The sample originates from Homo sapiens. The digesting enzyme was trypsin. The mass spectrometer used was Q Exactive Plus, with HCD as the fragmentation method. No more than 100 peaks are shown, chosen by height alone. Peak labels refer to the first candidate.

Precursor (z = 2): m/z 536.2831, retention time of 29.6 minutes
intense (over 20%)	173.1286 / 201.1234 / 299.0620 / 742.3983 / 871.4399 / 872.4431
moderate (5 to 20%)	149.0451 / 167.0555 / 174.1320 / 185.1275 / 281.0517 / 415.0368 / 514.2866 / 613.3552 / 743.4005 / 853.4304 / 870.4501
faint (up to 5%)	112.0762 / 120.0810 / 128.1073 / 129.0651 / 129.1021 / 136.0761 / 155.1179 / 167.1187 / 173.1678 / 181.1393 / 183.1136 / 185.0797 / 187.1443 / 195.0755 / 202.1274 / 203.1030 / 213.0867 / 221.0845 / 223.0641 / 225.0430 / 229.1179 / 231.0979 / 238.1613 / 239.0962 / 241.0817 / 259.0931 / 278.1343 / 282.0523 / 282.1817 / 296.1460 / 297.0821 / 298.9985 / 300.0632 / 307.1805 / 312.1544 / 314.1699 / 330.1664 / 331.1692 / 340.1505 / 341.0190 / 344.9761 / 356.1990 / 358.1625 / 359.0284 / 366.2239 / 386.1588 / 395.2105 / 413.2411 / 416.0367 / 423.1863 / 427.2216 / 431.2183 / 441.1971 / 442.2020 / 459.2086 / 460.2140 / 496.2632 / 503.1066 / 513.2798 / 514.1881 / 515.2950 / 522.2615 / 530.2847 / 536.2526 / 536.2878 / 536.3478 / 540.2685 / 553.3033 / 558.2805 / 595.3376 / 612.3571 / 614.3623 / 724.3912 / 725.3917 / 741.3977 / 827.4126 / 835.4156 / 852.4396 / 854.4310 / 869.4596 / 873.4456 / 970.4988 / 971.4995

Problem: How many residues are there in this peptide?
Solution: The peptide is 9 residues long.

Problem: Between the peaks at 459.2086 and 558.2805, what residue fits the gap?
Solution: The distance between the peaks is 99.0719, which fits the residue mass of valine (V), 99.0684.

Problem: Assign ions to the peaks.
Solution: y1+ +R(+10) 185.1275, y2+ +E 314.1699, y3+ +V 413.2411, y4+ +T 514.2866, y5+ +V 613.3552, y5++ 307.1805, y6+ +E 742.3983, y7+ +E 871.4399, b2+ +TV 201.1234, b3+ +E 330.1664, b4+ +E 459.2086, b5+ +V 558.2805, y1-H2O+ 167.1187, y6-H2O+ 724.3912, y7-H2O+ 853.4304, y7-H2O++ 427.2216, b2-H2O+ 183.1136, b3-H2O+ 312.1544, b4-H2O+ 441.1971, b5-H2O+ 540.2685, a2+ 173.1286, a5+ 530.2847, internal VE 229.1179, internal EE-CO 231.0979, internal EE-H2O 241.0817, internal EE 259.0931, internal VEE-H2O 340.1505, internal VEE 358.1625, a2+ iso1 174.1320, b2+ iso1 202.1274, b3+ iso1 331.1692, b4-H2O+ iso1 442.2020, b4+ iso1 460.2140, y4+ iso1 515.2950, y5+ iso1 614.3623, y6-H2O+ iso1 725.3917, y6+ iso1 743.4005, y7-H2O+ iso1 854.4310, y7+ iso1 872.4431, y7+ iso2 873.4456

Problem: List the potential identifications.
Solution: TVEEVTVER(+10) (0.99)

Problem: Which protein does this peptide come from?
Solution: Tight junction protein 1 (TJP1, Q07157), residues 366 to 374.

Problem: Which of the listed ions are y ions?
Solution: y1, y2, y3, y4, y5, y6 and y7.

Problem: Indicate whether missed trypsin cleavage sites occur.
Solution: No site was missed.